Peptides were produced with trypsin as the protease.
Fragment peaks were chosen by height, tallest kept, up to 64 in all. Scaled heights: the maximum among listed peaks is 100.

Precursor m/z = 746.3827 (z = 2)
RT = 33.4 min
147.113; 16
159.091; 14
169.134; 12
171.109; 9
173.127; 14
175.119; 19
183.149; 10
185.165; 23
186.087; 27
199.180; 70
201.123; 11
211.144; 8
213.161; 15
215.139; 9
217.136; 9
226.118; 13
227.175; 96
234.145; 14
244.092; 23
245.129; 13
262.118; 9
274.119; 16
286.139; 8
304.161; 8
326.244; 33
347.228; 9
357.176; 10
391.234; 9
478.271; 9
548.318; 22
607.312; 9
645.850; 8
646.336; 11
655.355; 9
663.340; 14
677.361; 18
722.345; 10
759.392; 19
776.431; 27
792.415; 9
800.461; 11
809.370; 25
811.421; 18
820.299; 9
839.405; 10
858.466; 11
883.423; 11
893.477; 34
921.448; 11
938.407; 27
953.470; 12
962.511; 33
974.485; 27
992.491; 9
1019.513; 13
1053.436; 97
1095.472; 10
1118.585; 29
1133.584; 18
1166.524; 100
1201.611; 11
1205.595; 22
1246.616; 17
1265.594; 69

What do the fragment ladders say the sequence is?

A neutral mass of 1490.751 Da follows from the precursor at m/z 746.3827 with charge 2+.

Reading the y ions from the C-terminus, with water plus a proton (19.018) as the start:
y1 147.113: +128.095 = K
y2 234.145: +87.032 = S
y3 347.228: +113.083 = L/I
y4 478.271: +131.043 = M
y5 607.312: +129.041 = E
y6 722.345: +115.033 = D
y7 809.370: +87.025 = S
y8 938.407: +129.037 = E
y9 1053.436: +115.029 = D
y10 1166.524: +113.088 = L/I
y11 1265.594: +99.070 = V
MH+ minus the last y ion: 226.16 = perhaps L/I + L/I

b series, reading in from the N-terminus, initial value a proton (1.007):
b2 227.175: +226.168 = perhaps L/I + L/I
b3 326.244: +99.069 = V

Together the steps give [226.168]VLDESDEMLSK, with each open stretch written as its mass. Leu and Ile weigh the same, so both are written L.

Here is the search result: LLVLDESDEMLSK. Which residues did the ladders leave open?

The gap of 226.168 is LL, calculated 226.168.
Calculated mass 1490.754 Da; observed 1490.751 Da.

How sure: almost certain, 99%
Marked peaks: 147.113 (y1+), 234.145 (y2+), 347.228 (y3+), 478.271 (y4+), 607.312 (y5+), 722.345 (y6+), 809.370 (y7+), 938.407 (y8+), 1053.436 (y9+), 1166.524 (y10+), 1265.594 (y11+), 227.175 (b2+), 326.244 (b3+), 199.180 (a2+), 173.127 (int(LS-CO)), 185.165 (int(LV-CO)), 201.123 (int(LS)), 213.161 (int(LV)), 217.136 (int(ML-CO)), 245.129 (int(ML))